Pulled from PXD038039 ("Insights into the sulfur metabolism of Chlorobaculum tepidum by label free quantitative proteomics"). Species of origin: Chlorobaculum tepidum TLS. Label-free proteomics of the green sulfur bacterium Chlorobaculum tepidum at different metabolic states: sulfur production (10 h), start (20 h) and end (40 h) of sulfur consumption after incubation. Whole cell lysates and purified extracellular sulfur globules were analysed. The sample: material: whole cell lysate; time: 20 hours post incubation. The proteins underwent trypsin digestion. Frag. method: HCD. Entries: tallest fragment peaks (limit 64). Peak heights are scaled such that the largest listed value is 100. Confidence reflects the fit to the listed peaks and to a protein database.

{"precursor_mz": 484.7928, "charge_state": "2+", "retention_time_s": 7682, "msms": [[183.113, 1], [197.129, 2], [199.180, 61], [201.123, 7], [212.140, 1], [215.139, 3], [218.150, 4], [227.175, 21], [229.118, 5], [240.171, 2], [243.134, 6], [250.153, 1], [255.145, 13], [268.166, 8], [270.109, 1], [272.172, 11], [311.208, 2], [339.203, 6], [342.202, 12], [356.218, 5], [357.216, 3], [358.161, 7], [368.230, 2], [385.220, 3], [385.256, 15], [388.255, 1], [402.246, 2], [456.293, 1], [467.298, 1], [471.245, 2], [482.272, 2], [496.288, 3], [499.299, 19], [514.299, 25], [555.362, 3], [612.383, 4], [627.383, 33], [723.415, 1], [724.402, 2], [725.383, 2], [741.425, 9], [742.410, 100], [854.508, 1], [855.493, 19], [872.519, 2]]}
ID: LLDIEIPR
Probability correct: 0.99
Matched intensity: 81%
Bonds covered: 6 of 7
From protein: NADH-quinone oxidoreductase subunit D (nuoD, Q8KEC0)
Taxon: Chlorobaculum tepidum
Precursor neutral mass: 967.571 Da
Order not shown by the fragments: P7-R8
Identified fragments:
- 742.410: y6+
- 199.180: a2+
- 627.383: y5+
- 514.299: y4+
- 227.175: b2+
- 855.493: y7+
- 385.256: y3+
- 255.145: y2-NH3+
- 342.202: b3+
- 272.172: y2+
- 201.123: internal LD-CO
- 358.161: internal DIE
- 243.134: internal IE
- 356.218: internal IEI
- 229.118: internal LD
- 215.139: internal IE-CO
- 496.288: y4-H2O+
- 725.383: y6-NH3+
- 368.230: y3-NH3+
- 471.245: internal LDIE
- 724.402: y6-H2O+